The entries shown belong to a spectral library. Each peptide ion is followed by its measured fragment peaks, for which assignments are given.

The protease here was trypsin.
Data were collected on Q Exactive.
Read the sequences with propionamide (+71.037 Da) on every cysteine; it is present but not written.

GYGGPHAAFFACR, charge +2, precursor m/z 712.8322
136.076, Intensität 999 [imm(Y)]
785.376, Intensität 987 [y6+]
856.417, Intensität 913 [y7+]
110.072, Intensität 722 [imm(H)]
129.102, Intensität 704
175.120, Intensität 603 [y1+]
147.113, Intensität 554
120.081, Intensität 441 [imm(F)]
212.103, Intensität 436 [internal GGP]
672.291, Intensität 436
985.522, Intensität 398
169.133, Intensität 388
602.787, Intensität 373 [y11++]
169.098, Intensität 347
130.087, Intensität 338
854.426, Intensität 321
672.763, Intensität 303
248.162, Intensität 293
843.422, Intensität 292
193.097, Intensität 292 [a2+]
497.240, Intensität 284 [y8++]
696.356, Intensität 271
613.849, Intensität 265
259.092, Intensität 264
695.303, Intensität 262
640.286, Intensität 257 [b7+]
201.123, Intensität 255
484.240, Intensität 245
235.117, Intensität 235
612.286, Intensität 227 [a7+]
420.203, Intensität 224 [y3+]
993.472, Intensität 224 [y8+]
331.199, Intensität 223
197.129, Intensität 219
101.072, Intensität 216
567.272, Intensität 211 [y4+]
186.124, Intensität 209
141.102, Intensität 205
569.243, Intensität 203 [b6+]
701.413, Intensität 197
937.473, Intensität 197
545.769, Intensität 186 [y9++]
229.118, Intensität 182
672.874, Intensität 180
836.430, Intensität 178
258.144, Intensität 177
207.110, Intensität 175
102.056, Intensität 173
231.096, Intensität 171
215.139, Intensität 167
541.255, Intensität 161 [a6+]
700.411, Intensität 161
997.345, Intensität 161
1226.706, Intensität 160
858.406, Intensität 158
244.164, Intensität 156
309.119, Intensität 156
159.092, Intensität 153
967.514, Intensität 150
347.227, Intensität 141
242.150, Intensität 141
501.154, Intensität 140
490.747, Intensität 137
187.108, Intensität 136
Posterior probability: 0.99

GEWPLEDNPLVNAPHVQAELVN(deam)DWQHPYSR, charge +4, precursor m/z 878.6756
159.092, Intensität 999 [imm(W)]
522.268, Intensität 419 [y4+]
183.150, Intensität 300 [internal PL-CO]
1203.520, Intensität 226 [y9+]
211.144, Intensität 220 [internal PL]
659.328, Intensität 179 [y5+]
1286.645, Intensität 173 [y22++ 13C]
455.215, Intensität 166 [internal PLED]
110.072, Intensität 160 [imm(H)]
786.137, Intensität 136 [y27++++ 13C2]
1039.000, Intensität 134 [y17++]
785.889, Intensität 130 [y27++++ 13C]
857.765, Intensität 125 [y22+++]
1131.546, Intensität 121 [y19++]
973.462, Intensität 119 [y7+]
340.188, Intensität 114 [internal PLE]
602.264, Intensität 102 [y9++]
569.258, Intensität 100 [internal PLEDN]
1286.145, Intensität 100 [y22++]
1088.492, Intensität 98 [y8+]
552.231, Intensität 89
785.641, Intensität 86 [y27++++]
1181.081, Intensität 85 [y20++]
1302.594, Intensität 82 [y10+]
544.750, Intensität 80 [y8++]
175.120, Intensität 73 [y1+]
187.087, Intensität 71
470.203, Intensität 70 [b4+]
1047.520, Intensität 70
330.168, Intensität 64 [y5++]
487.236, Intensität 63 [y7++]
373.150, Intensität 59 [b3+]
832.408, Intensität 58
120.081, Intensität 58
1047.839, Intensität 57
136.076, Intensität 55 [imm(Y)]
1074.516, Intensität 54 [y18++]
693.002, Intensität 53 [y17+++]
235.121, Intensität 52 [internal PH]
832.658, Intensität 51
1025.524, Intensität 48
524.236, Intensität 48
1059.563, Intensität 46
284.196, Intensität 45
440.212, Intensität 45 [internal DNPL]
132.081, Intensität 44
187.071, Intensität 43 [b2+]
863.433, Intensität 43
651.798, Intensität 43 [y10++]
788.054, Intensität 43
130.066, Intensität 42
185.129, Intensität 41
1415.668, Intensität 41 [y11+]
1119.065, Intensität 40
781.398, Intensität 39
1040.525, Intensität 38
1186.549, Intensität 38
215.139, Intensität 38 [internal LE-CO]
170.060, Intensität 37
779.395, Intensität 37
230.078, Intensität 36 [internal DN]
243.133, Intensität 35 [internal LE]
1118.578, Intensität 35
990.964, Intensität 35
Posterior probability: 0.99

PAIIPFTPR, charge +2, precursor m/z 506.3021
617.341, Intensität 999 [y5+]
169.097, Intensität 906 [b2+]
200.140, Intensität 784
282.182, Intensität 567 [b3+]
228.135, Intensität 539
120.081, Intensität 411 [imm(F)]
136.076, Intensität 399
210.124, Intensität 393
183.113, Intensität 304
182.129, Intensität 294
141.103, Intensität 281 [a2+]
279.170, Intensität 264
488.288, Intensität 234
843.511, Intensität 223 [y7+]
730.426, Intensität 222 [y6+]
110.072, Intensität 207
323.208, Intensität 207
341.220, Intensität 182
914.550, Intensität 175 [y8+]
166.086, Intensität 173
175.119, Intensität 167 [y1+]
193.097, Intensität 163
147.113, Intensität 108
129.103, Intensität 98
255.146, Intensität 97 [y2-NH3+]
573.315, Intensität 82
235.118, Intensität 81
211.108, Intensität 80
324.189, Intensität 77
367.271, Intensität 74 [a4+]
199.181, Intensität 73
361.154, Intensität 72
272.173, Intensität 68 [y2+]
217.135, Intensität 68 [internal PF-CO]
558.317, Intensität 67
489.284, Intensität 66
171.113, Intensität 65
213.160, Intensität 64
143.118, Intensität 61
185.166, Intensität 58
346.176, Intensität 56 [internal PFT]
130.087, Intensität 54
104.053, Intensität 53
245.129, Intensität 50 [internal PF]
226.119, Intensität 50
101.072, Intensität 49
115.087, Intensität 49
201.124, Intensität 49
251.152, Intensität 48
155.118, Intensität 48
309.175, Intensität 47 [y5++]
254.187, Intensität 46 [a3+]
362.698, Intensität 46
233.165, Intensität 46
215.140, Intensität 45
371.704, Intensität 44
157.134, Intensität 43 [internal AI-CO]
185.129, Intensität 43 [internal AI]
600.318, Intensität 42 [y5-NH3+]
129.066, Intensität 41
159.092, Intensität 41
130.065, Intensität 41
173.129, Intensität 40
395.266, Intensität 40 [b4+]
Posterior probability: 0.99

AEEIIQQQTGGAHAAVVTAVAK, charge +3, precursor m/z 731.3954
201.087, Intensität 999 [b2+]
330.130, Intensität 950 [b3+]
272.172, Intensität 643
201.123, Intensität 547 [y2-NH3+]
173.092, Intensität 504 [a2+]
229.118, Intensität 439
810.433, Intensität 433 [y17-NH3++]
358.162, Intensität 360
288.203, Intensität 348
746.402, Intensität 335 [y16-NH3++]
443.214, Intensität 327 [b4+]
454.231, Intensität 323
218.150, Intensität 299 [y2+]
863.412, Intensität 278
215.139, Intensität 271 [internal EI-CO]
147.113, Intensität 229 [y1+]
875.984, Intensität 221 [y18++ 13C]
129.103, Intensität 218 [y1-H2O+]
919.456, Intensität 214
326.172, Intensität 213
242.150, Intensität 190 [internal IQ]
556.276, Intensität 188
136.076, Intensität 175
175.119, Intensität 174
875.484, Intensität 172 [y18++]
991.469, Intensität 171
974.444, Intensität 163
415.223, Intensität 162 [a4+]
243.133, Intensität 161 [internal EI]
102.055, Intensität 154 [imm(E)]
722.866, Intensität 152
682.375, Intensität 152 [y15-NH3++]
1174.555, Intensität 149
279.134, Intensität 148
257.124, Intensität 146 [internal QQ]
1104.552, Intensität 146
187.108, Intensität 144
110.072, Intensität 143 [imm(H)]
156.077, Intensität 133
756.394, Intensität 132
197.129, Intensität 131
101.071, Intensität 129 [imm(Q)]
626.857, Intensität 125 [y14++]
533.296, Intensität 119
217.082, Intensität 118
809.942, Intensität 117 [y17-H2O++]
818.945, Intensität 112 [y17++]
386.166, Intensität 112
754.912, Intensität 111 [y16++]
213.087, Intensität 111
343.199, Intensität 110 [internal TAVA]
130.086, Intensität 109 [y1-NH3+]
745.911, Intensität 109 [y16-H2O++]
155.081, Intensität 108
829.515, Intensität 107 [y9+]
966.578, Intensität 105 [y10+]
489.306, Intensität 105 [y5+]
1252.699, Intensität 101 [y14+]
570.187, Intensität 100
722.374, Intensität 100
120.081, Intensität 98
317.219, Intensität 98 [y3+]
758.488, Intensität 96
389.185, Intensität 92
Posterior probability: 0.99

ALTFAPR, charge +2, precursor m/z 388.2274
133.086, Intensität 999
157.134, Intensität 462 [a2+]
591.326, Intensität 391 [y5+]
177.112, Intensität 350
371.228, Intensität 241
490.278, Intensität 192 [y4+]
343.209, Intensität 174 [y3+]
255.145, Intensität 145 [y2-NH3+]
185.129, Intensität 117 [b2+]
601.310, Intensität 97
272.172, Intensität 84 [y2+]
221.128, Intensität 82 [internal TF-CO]
175.119, Intensität 76 [y1+]
344.147, Intensität 69
120.081, Intensität 65 [imm(F)]
147.113, Intensität 63
243.115, Intensität 59
327.202, Intensität 58
589.319, Intensität 49
246.181, Intensität 49
129.103, Intensität 46
283.175, Intensität 44
185.165, Intensität 43
326.182, Intensität 35 [y3-NH3+]
130.087, Intensität 34
547.298, Intensität 31
249.123, Intensität 31 [internal TF]
343.705, Intensität 27 [y6-H2O++]
215.140, Intensität 24 [internal LT]
239.150, Intensität 23
131.070, Intensität 22
157.098, Intensität 21
170.060, Intensität 18
231.061, Intensität 17
159.092, Intensität 17
201.124, Intensität 17
231.114, Intensität 16 [internal TF-H2O]
674.440, Intensität 16
231.171, Intensität 16
336.676, Intensität 16
474.295, Intensität 16
301.159, Intensität 16
573.319, Intensität 15 [y5-H2O+]
Posterior probability: 0.99